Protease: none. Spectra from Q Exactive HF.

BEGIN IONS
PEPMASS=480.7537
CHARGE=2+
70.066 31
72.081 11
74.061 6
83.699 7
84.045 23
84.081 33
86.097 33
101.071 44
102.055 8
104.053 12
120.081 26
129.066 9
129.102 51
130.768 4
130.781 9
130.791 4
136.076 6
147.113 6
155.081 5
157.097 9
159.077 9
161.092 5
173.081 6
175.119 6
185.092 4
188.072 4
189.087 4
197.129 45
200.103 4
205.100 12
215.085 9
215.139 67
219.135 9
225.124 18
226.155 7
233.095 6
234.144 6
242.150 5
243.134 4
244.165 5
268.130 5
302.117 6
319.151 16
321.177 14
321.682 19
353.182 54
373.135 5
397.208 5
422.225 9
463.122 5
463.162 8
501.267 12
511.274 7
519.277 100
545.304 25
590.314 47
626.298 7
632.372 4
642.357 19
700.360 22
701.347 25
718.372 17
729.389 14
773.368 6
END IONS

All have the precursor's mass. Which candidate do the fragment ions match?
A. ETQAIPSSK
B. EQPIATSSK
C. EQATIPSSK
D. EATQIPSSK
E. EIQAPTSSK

EIQAPTSSK, choice E.

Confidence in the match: 0.99
Fragment annotation:
  70.066 P immonium
  74.061 T immonium
  84.045 E-H2O immonium
  84.081 K-NH3 immonium
  86.097 L/I immonium
  101.071 Q immonium
  102.055 a1
  129.102 y1-H2O
  147.113 y1
  161.092 TS-CO internal
  189.087 TS internal
  200.103 QA internal
  215.139 a2
  225.124 b2-H2O
  234.144 y2
  242.150 IQ internal
  243.134 b2
  321.177 y3
  353.182 b3-H2O
  422.225 y4
  501.267 y5-H2O
  519.277 y5
  590.314 y6
  700.360 y7-H2O
  701.347 y7-NH3
  718.372 y7